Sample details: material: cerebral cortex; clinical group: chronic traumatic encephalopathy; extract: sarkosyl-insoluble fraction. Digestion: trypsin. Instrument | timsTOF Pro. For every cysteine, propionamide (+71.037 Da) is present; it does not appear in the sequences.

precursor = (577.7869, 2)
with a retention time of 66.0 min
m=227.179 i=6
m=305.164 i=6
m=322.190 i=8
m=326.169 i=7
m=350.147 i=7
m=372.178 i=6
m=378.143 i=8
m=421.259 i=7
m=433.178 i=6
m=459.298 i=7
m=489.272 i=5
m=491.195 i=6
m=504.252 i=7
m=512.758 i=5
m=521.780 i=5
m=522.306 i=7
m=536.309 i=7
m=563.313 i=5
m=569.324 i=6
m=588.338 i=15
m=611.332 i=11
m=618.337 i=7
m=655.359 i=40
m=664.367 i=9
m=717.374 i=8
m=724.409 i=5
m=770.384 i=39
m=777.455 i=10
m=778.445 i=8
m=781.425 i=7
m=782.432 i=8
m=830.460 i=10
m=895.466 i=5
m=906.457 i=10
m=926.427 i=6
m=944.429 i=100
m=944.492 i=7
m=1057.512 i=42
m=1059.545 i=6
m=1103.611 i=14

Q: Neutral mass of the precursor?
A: (m/z − 1.00728) × 2 = 1153.559 Da.

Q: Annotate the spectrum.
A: 322.190 y2, 421.259 y3, 655.359 y5, 770.384 y6, 944.429 y7, 1057.512 y8, 305.164 y2-NH3, 926.427 y7-H2O

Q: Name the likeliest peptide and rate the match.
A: PLCDSFVFR
Confidence: 99%

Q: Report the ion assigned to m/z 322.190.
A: At m/z 322.190: y2, corresponding to the last 2 residues (FR), charge 1+.

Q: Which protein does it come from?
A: Fatty acid CoA ligase Acsl3 (ACSL3, O95573), residues 427 to 435.

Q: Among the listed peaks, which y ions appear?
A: y2, y3, y5, y6, y7 and y8.